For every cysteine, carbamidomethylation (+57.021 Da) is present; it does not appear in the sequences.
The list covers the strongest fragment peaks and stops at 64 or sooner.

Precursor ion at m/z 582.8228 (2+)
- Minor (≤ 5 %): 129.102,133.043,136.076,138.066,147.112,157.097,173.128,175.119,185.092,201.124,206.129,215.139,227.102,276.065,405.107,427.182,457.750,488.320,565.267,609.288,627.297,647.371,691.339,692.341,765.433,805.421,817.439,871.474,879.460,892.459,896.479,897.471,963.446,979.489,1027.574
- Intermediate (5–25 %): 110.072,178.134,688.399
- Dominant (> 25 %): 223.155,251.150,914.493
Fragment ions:
175.119 y1 +R
488.320 y4 +TVI
688.399 y6 +AE
817.439 y7 +E
914.493 y8 +P
457.750 y8²⁺
1027.574 y9 +I
251.150 b2 +HI
896.479 y8-H2O
897.471 y8-NH3
223.155 a2
173.128 TV-CO internal
201.124 TV internal
227.102 PE internal
427.182 PEAE internal
627.297 PEAETV internal
110.072 immonium H
Candidates:
1) HIPEAETVIR (very strong, 99%)
Modifications: none; Calculated monoisotopic mass: 1163.6299 Da; Intensity explained: 83%; Backbone bonds with an ion: 6 of 9; Protein match: Saccharopine dehydrogenase [NADP(+), L-glutamate-forming] (LYS9, P38999); Order not fixed by the main ion series: A5-E6, T7-I9

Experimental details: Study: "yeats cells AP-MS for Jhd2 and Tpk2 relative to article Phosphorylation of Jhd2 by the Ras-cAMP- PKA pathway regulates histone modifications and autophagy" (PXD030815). Species: Saccharomyces cerevisiae. Sample conditions: material: affinity-purified protein complexes from cell lysate; medium: YPD rich medium; time: grown to OD600 1.0; extract: anti-FLAG or IgG bead affinity purification, on-bead trypsin digest. For digestion, trypsin was used. Fragment spectra were generated by HCD and measured on Q Exactive HF.